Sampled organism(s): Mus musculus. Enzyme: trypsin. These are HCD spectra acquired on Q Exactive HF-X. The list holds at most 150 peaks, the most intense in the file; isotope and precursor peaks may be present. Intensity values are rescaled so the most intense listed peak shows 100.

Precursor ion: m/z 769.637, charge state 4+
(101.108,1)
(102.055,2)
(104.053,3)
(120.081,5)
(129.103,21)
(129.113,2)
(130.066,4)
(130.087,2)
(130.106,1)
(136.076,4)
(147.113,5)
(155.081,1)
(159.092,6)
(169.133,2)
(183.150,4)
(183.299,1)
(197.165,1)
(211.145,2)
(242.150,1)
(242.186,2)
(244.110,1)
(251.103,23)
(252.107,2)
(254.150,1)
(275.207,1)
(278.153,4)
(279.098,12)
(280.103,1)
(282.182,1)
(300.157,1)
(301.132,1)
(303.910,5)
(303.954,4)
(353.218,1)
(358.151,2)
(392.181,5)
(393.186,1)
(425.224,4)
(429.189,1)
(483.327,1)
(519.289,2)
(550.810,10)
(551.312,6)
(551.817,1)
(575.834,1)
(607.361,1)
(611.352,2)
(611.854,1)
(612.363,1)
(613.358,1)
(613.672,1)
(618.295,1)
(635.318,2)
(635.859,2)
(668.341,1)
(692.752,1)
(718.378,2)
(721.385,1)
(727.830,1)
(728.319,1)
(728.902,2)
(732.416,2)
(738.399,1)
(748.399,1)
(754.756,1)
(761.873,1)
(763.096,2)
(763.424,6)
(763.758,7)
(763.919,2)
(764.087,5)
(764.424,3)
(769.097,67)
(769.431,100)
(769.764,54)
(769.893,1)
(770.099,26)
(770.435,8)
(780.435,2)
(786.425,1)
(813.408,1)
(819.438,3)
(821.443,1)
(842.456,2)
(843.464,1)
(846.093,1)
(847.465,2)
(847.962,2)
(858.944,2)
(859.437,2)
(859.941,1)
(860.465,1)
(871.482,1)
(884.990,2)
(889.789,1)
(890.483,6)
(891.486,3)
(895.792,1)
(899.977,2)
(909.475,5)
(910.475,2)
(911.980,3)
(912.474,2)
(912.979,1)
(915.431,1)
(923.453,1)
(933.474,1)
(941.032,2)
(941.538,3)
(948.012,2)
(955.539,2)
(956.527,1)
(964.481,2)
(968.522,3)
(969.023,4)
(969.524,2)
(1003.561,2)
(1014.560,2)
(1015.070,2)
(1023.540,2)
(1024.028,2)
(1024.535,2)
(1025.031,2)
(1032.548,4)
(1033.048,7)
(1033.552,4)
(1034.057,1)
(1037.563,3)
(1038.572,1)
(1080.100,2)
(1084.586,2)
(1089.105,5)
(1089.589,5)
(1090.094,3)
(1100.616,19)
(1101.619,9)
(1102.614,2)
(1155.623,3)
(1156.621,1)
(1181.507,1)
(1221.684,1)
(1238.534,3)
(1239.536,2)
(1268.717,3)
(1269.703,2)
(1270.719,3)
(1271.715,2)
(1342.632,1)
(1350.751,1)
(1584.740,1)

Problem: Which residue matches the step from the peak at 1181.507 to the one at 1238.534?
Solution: Here the gap is 57.027, a match for glycine (G) with its residue mass of 57.021.

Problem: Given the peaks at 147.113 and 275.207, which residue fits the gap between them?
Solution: They sit 128.094 apart, and that matches lysine (K) (residue mass 128.095).

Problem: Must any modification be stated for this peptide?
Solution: The answer is no.

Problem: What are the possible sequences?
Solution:
#1 DYLMSTHFWGPVANWGLPIAAINDMKK (0.99)

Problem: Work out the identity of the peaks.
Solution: 101.108 (immonium K); 104.053 (immonium M); 120.081 (immonium F); 129.103 (y1-H2O); 130.087 (y1-NH3); 136.076 (immonium Y); 147.113 (y1); 155.081 (int GP); 159.092 (immonium W); 183.150 (int LP-CO); 211.145 (int LP); 244.110 (int WG); 251.103 (a2); 252.107 (a2 M+1); 254.150 (int GPV); 275.207 (y2); 279.098 (b2); 280.103 (b2 M+1); 282.182 (int PIA); 301.132 (int NW); 353.218 (int PIAA); 358.151 (int NWG); 392.181 (b3); 393.186 (b3 M+1); 429.189 (int ANWG); 550.810 (y10^2+); 551.312 (y10^2+ M+1); 551.817 (y10^2+ M+2); 618.295 (y5-NH3); 635.318 (y5); 635.859 (y12^2+); 728.902 (y13^2+); 748.399 (y6); 819.438 (y7); 821.443 (y15^2+); 890.483 (y8); 891.486 (y8 M+1); 948.012 (y18^2+); 1003.561 (y9); 1032.548 (y19-NH3^2+); 1033.048 (y19-NH3^2+ M+1); 1033.552 (y19-NH3^2+ M+2); 1034.057 (y19-NH3^2+ M+3); 1100.616 (y10); 1101.619 (y10 M+1); 1102.614 (y10 M+2); 1181.507 (b9); 1238.534 (b10); 1239.536 (b10 M+1); 1270.719 (y12); 1271.715 (y12 M+1)